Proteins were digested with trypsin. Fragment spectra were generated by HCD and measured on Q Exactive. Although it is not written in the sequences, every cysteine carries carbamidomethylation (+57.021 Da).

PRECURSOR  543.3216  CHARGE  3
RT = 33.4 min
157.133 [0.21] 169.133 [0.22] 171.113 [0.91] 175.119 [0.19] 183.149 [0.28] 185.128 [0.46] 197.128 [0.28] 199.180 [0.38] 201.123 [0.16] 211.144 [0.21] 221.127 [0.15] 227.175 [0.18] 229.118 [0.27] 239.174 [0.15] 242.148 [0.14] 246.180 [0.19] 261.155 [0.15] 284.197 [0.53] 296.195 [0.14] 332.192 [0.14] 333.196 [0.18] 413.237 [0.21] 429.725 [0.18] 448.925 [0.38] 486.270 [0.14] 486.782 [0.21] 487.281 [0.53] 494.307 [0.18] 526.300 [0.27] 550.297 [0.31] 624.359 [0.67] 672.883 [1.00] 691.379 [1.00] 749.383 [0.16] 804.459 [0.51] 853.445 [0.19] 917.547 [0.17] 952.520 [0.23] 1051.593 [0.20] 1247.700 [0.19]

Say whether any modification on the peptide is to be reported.
None.

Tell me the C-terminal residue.
Lysine [K].

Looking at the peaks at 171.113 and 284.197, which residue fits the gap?
The distance between the peaks is 113.084, which fits the residue mass of leucine or isoleucine (L/I), 113.084.

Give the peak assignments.
* 246.180 = y2
* 853.445 = y7
* 952.520 = y8
* 1051.593 = y9
* 526.300 = y9++
* 1247.700 = y11
* 624.359 = y11++
* 672.883 = y12++
* 448.925 = y12+++
* 171.113 = b2
* 284.197 = b3
* 296.195 = internal PVV

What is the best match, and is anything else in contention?
GLLPPVVVNHDLQVK, probability 99%